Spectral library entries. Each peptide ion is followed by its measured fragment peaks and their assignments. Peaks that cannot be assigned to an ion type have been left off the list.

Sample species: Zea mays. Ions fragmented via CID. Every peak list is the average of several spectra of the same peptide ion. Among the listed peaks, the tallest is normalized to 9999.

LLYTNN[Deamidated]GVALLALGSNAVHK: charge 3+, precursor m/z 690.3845
1193.685 [1360] <y12>
1122.649 [1207] <y11>
1060.552 [1869] <b10>
1042.545 [589] <b10-H2O>
1009.566 [3410] <y10>
930.454 [1560] <b9-H2O 13C>
929.462 [1376] <b9-H2O>
921.975 [2619] <y18^2>
896.482 [7558] <y9>
876.432 [2168] <b8>
859.415 [941] <b8-NH3>
840.447 [2407] <y17^2>
825.445 [5663] <y8>
789.922 [1727] <y16^2>
777.364 [1041] <b7>
732.900 [931] <y15^2>
712.363 [9999] <y7>
694.351 [848] <y7-H2O>
675.389 [684] <y14^2>
656.338 [1355] <y6 13C>
655.343 [2411] <y6>
568.314 [884] <y5>
491.280 [698] <b4>
284.167 [1256] <y2>
227.172 [925] <b2>
ID confidence: 0.95

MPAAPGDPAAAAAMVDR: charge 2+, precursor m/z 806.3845
1383.653 [828] <y15>
1312.615 [934] <y14>
1241.578 [9999] <y13>
1144.527 [1312] <y12>
1087.506 [819] <y11>
972.480 [8764] <y10>
879.391 [509] <b10>
875.429 [710] <y9>
804.391 [1394] <y8>
797.867 [1042] <precursor-NH3^2>
797.367 [964] <precursor-H2O^2>
740.853 [4738] <y16^2>
733.355 [1529] <y7>
692.327 [576] <y15^2>
662.320 [1391] <y6>
656.809 [3441] <y14^2>
640.266 [5761] <b7>
621.291 [8529] <y13^2>
591.282 [978] <y5>
525.240 [574] <b6>
520.246 [605] <y4>
486.742 [473] <y10^2>
468.220 [786] <b5>
371.168 [9992] <b4>
343.173 [3059] <a4>
300.132 [3689] <b3>
229.096 [650] <b2>
ID confidence: 0.99